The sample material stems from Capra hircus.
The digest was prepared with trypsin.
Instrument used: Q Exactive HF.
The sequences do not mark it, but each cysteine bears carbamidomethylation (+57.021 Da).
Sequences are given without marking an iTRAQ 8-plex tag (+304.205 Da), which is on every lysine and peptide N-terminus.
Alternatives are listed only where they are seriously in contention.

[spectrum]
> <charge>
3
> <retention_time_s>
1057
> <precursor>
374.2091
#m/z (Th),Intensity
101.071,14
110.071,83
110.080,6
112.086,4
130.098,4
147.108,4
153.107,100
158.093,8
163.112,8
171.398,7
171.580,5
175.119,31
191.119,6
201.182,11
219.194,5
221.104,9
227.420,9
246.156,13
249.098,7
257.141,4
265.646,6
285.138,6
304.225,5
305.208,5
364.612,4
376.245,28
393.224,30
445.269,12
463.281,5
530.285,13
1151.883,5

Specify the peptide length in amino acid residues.
It has 7 residues.

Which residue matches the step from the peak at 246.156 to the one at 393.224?
Delta = 147.068; match: phenylalanine (F) (residue mass 147.068).

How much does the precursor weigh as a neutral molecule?
1119.605 Da; that is (m/z − 1.00728) times 3.

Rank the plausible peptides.
ASQHFAR
P(correct): 99%
Other contenders: nothing close

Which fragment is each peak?
175.119 (y1 +R); 246.156 (y2 +A); 393.224 (y3 +F); 530.285 (y4 +H); 265.646 (y4²⁺); 376.245 (b1 +A); 463.281 (b2 +S); 158.093 (y1-NH3); 445.269 (b2-H2O); 101.071 (Q immonium); 110.071 (H immonium); 112.086 (R-NH3 immonium)